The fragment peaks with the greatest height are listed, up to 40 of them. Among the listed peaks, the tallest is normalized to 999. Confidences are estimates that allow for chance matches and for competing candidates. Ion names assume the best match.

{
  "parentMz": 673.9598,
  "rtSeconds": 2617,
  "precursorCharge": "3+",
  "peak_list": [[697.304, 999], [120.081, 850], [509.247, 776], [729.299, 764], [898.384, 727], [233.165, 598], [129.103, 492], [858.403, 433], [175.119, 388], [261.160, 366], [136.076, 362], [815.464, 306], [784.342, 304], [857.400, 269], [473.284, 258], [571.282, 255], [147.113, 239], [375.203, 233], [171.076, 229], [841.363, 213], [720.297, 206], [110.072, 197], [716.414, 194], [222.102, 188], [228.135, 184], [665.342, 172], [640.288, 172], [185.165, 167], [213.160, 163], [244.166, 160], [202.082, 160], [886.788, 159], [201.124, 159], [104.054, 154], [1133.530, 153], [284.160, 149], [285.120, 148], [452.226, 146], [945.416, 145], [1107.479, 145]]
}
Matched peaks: 175.119 y1 | 452.226 y4 | 509.247 y5 | 640.288 y6 | 697.304 y7 | 784.342 y8 | 841.363 y9 | 898.384 y10 | 729.299 y17 2+ | 261.160 b2 | 375.203 b3 | 720.297 y17-H2O 2+ | 233.165 a2 | 202.082 internal NS | 228.135 internal LN | 104.054 immonium M | 120.081 immonium F | 136.076 immonium Y
Candidates, best first:
- FLNSTPGGGSGM[Oxidation]GGSGMGGYGR (confidence 0.99)
Modifications: oxidation on M12
Calculated mass: 2018.8575 Da
Explained intensity: 61%
Protein match: Heterogeneous nuclear ribonucleoprotein H3 (HNRNPH3, P31942)

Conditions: The sample was sourced from Homo sapiens. Sample conditions: material: bladder tissue; method: LC-MS/MS, Q Exactive HF. Dissociation method: HCD.